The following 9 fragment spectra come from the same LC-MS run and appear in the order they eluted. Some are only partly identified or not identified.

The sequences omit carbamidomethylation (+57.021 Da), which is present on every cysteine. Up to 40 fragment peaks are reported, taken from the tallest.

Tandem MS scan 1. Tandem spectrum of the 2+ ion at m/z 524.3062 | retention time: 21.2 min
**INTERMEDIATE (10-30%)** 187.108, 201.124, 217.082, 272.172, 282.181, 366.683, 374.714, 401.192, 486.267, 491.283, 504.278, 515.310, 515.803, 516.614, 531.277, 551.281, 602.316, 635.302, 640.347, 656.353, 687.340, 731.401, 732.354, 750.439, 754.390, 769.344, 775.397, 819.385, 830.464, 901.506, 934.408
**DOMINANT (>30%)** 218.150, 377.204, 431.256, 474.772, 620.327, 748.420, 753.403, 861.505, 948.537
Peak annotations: b2+ (187.108), y2-NH3+ (201.124), int ES (217.082), y2+ (218.150), b3-H2O+ (282.181), y7++ (374.714), y8++ (431.256), y9++ (474.772), y5+ (491.283), y6-H2O+ (602.316), y6+ (620.327), b7+ (731.401), y7+ (748.420), b8+ (830.464), y8+ (861.505), b9+ (901.506), y9+ (948.537)
Possible sequences:
1) VSIKESSVAK	almost certain, 99%
Theoretical neutral mass: 1046.5972 Da | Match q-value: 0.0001 | Protein's organism: Homo sapiens | Observed mass: 1046.598 Da

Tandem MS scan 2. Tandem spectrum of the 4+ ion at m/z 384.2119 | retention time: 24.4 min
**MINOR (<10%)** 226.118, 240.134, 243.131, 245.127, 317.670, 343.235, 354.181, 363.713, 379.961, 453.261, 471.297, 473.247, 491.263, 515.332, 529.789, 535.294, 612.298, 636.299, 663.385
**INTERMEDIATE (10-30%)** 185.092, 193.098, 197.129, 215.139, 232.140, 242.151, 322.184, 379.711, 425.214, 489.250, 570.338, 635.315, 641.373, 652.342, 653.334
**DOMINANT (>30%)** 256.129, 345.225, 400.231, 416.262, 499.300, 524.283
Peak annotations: p-H2O++++ (379.711), p-NH3++++ (379.961), y7++ (453.261), b9-H2O++ (491.263), y4+ (535.294), b6-NH3+ (612.298), y5+ (663.385)
Possible sequences:
1) QAAKTEIEKLQM[Oxidation]K	highly likely, 90%
Theoretical neutral mass: 1532.8232 Da | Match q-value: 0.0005 | Protein's organism: Homo sapiens | Observed mass: 1532.818 Da

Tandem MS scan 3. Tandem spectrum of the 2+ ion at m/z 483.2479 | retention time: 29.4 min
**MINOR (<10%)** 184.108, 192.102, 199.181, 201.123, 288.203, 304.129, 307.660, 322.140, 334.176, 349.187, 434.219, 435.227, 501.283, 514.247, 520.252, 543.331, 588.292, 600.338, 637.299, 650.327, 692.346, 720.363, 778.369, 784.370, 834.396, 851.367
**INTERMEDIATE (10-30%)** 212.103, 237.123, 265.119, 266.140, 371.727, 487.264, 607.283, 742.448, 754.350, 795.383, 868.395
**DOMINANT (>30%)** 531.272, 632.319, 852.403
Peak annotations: int YT-CO (237.123), int YT (265.119), y4++ (266.140), int GYT-H2O (304.129), y5-H2O++ (307.660), int GYT (322.140), b3+ (334.176), y3+ (434.219), b4+ (435.227), y4-NH3+ (514.247), y4+ (531.272), y5+ (632.319), y6+ (795.383), y7-H2O+ (834.396), y7+ (852.403)
Possible sequences:
1) LGYTPVCR	almost certain, 99%
Theoretical neutral mass: 964.4800 Da | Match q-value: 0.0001 | Protein's organism: Homo sapiens | Observed mass: 964.481 Da

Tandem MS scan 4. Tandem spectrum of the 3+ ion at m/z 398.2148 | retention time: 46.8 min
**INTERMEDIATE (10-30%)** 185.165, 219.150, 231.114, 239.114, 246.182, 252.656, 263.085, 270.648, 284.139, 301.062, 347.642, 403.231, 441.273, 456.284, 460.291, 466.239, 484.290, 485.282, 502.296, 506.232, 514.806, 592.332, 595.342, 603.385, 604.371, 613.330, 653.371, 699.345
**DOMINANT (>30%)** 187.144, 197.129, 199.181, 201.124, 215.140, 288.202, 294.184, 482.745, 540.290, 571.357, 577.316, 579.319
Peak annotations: b2-H2O+ (231.114), y2+ (294.184), b6+ (699.345)
Possible sequences:
1) TFISYSVTFK	about even, 55%
Observed mass: 1191.623 Da

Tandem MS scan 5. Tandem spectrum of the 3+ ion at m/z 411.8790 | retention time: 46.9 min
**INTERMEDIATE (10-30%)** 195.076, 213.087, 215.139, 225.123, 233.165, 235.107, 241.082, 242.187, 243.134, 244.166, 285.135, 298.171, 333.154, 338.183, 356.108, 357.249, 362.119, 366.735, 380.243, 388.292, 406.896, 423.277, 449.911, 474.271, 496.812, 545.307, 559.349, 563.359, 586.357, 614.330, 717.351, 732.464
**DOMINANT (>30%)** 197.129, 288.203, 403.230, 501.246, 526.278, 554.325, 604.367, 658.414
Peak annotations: y2+ (288.203), b3+ (333.154), y3+ (403.230), y4+ (474.271), y5+ (545.307), y7+ (717.351)
Possible sequences:
1) GFQALGDAADIR	almost certain, 99%
Theoretical neutral mass: 1232.6149 Da | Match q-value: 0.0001 | Protein's organism: Homo sapiens | Observed mass: 1232.615 Da

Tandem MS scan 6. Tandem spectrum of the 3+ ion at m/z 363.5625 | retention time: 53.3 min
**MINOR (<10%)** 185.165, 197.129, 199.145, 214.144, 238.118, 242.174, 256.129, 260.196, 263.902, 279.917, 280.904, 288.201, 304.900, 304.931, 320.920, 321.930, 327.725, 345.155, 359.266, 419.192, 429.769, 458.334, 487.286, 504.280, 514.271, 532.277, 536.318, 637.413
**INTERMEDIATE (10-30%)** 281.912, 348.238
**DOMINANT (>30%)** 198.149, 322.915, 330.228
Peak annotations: y2+ (260.196), y3+ (359.266), y4+ (458.334), a5+ (504.280), b5-H2O+ (514.271), b5+ (532.277)
Possible sequences:
1) LPGTYVVVLK	highly likely, 90%
Theoretical neutral mass: 1087.6641 Da | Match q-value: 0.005 | Protein's organism: Homo sapiens | Observed mass: 1087.666 Da

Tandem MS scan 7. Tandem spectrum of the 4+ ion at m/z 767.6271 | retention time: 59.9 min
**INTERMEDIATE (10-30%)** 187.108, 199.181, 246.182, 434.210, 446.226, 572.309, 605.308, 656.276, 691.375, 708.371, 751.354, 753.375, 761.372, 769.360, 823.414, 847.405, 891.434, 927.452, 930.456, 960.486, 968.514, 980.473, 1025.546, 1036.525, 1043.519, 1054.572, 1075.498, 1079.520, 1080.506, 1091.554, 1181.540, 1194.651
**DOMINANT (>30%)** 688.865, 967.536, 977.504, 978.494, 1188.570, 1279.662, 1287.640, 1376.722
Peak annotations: b2+ (187.108), y2+ (246.182), y4+ (572.309), y12++ (688.865), y13-H2O++ (753.375), b11+ (1188.570), y11+ (1279.662), b12+ (1287.640), y12+ (1376.722)
Possible sequences:
1) VSGDYGHPVYIVQEM[Oxidation]PPQSPANIYYKV	highly likely, 90%
Theoretical neutral mass: 3066.4797 Da | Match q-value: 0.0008 | Observed mass: 3066.479 Da

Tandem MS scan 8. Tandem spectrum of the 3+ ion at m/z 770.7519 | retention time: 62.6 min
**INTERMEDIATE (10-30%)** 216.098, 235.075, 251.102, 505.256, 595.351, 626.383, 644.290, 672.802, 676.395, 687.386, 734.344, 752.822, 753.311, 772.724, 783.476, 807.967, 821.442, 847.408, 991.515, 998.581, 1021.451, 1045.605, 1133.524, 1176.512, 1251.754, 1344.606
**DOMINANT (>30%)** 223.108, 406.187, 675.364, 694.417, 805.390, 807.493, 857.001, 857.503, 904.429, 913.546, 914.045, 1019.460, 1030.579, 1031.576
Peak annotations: a2+ (223.108), b2+ (251.102), y19+++ (687.386), y8+ (821.442), y16++ (857.001), y16++ 13C (857.503), y17++ (913.546), y17++ 13C (914.045), y19-CH4SO++ (998.581), y19++ (1030.579), y10+ (1031.576)
Possible sequences:
1) SYSM[Oxidation]IVNNLLKPISVEGSSKK	highly likely, 90%
Theoretical neutral mass: 2309.2301 Da | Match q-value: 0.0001 | Protein's organism: Homo sapiens | Observed mass: 2309.234 Da

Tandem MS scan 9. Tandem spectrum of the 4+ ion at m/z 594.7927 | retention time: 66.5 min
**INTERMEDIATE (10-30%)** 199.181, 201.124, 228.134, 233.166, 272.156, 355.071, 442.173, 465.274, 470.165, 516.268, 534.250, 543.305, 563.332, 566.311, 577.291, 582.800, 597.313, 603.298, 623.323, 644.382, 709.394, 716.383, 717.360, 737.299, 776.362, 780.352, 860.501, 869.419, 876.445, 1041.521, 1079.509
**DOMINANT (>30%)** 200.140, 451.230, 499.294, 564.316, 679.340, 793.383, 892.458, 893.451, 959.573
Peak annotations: b4-H2O+ (470.165), y8++ (516.268), y15+++ (597.313), y4+ (603.298), y10++ (623.323), y5+ (716.383), y12++ (717.360)
Possible sequences:
1) EDGWVKVESTDVSDLLHQYR	highly likely, 90%
Theoretical neutral mass: 2375.1394 Da | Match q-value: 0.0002 | Protein's organism: Homo sapiens | Observed mass: 2375.142 Da

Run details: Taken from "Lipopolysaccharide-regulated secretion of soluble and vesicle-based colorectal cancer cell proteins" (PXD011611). organism=Homo sapiens. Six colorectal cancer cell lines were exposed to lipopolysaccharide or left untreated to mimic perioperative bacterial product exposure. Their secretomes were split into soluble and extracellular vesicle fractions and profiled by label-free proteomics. Conditions of this sample: health: colorectal cancer. The enzyme used for digestion was trypsin. Instrument: Q Exactive (fragmentation by HCD).